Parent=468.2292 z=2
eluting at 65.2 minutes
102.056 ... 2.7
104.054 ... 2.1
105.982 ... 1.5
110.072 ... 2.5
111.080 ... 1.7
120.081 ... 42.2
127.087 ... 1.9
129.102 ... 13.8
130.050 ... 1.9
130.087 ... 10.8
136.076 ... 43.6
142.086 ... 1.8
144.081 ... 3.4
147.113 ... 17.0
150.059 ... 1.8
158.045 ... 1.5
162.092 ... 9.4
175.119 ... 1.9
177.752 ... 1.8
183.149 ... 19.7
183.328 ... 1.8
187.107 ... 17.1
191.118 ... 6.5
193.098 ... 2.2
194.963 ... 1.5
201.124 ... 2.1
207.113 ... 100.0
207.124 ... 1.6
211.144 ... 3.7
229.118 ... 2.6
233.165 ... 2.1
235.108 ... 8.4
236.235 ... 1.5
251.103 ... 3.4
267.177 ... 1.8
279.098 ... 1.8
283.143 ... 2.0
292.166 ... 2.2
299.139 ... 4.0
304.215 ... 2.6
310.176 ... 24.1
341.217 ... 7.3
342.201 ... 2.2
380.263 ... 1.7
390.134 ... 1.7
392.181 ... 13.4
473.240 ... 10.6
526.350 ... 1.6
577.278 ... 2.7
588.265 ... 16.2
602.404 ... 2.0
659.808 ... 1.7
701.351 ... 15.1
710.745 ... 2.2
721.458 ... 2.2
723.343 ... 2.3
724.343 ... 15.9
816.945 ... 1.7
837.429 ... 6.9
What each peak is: 207.113 -> a2, 136.076 -> immonium Y, 120.081 -> immonium F, 310.176 -> y2, 147.113 -> y1, 588.265 -> y4, 701.351 -> y5, 129.102 -> y1-H2O, 392.181 -> internal-IDY, 130.087 -> y1-NH3, 473.240 -> y3, 235.108 -> b2, 251.103 -> internal-DY-CO, 229.118 -> internal-ID, 292.166 -> y2-H2O, 201.124 -> internal-ID-CO, 279.098 -> internal-DY
Match: SFIDYYK
Reliability: high
Close rivals: none close
Mods: none; Molecular formula: C46H62N8O13; Error: +0.2 ppm; Intensity explained: 68%; Bond coverage: 5 of 6; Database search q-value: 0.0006; Protein match: Heat shock 70 kDa protein 12A (HSPA12A, O43301); Observed mass: 934.444 Da; Specificity: one end was not made by the enzyme; Order not fixed by the main ion series: S1-F2

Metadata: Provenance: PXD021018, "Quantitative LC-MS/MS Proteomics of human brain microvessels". The sample derives from Homo sapiens. Sample details: material: brain microvessels; extract: tryptic peptides (FASP). The digesting enzyme was trypsin. For these measurements the instrument was Q Exactive HF and fragmentation was done by HCD.